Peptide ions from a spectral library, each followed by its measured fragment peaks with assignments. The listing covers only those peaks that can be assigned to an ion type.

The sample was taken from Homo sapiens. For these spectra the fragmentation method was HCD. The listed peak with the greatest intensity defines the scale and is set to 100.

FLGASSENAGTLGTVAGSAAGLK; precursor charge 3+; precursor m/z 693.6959
102.055 19 Imm-E
120.081 93 Imm-F
129.102 27 y1-H2O
130.086 18 y1-NH3
147.113 35 y1
233.165 82 a2
260.197 7 y2
261.160 30 b2
317.218 22 y3
318.182 17 b3
388.254 20 y4
459.291 9 y5
603.346 74 y7
674.383 100 y8
773.451 24 y9
874.496 14 y10
931.518 33 y11
1017.467 20 b11-H2O
1035.472 9 b11
1184.657 12 y14-H2O
Estimated confidence: very strong, 99%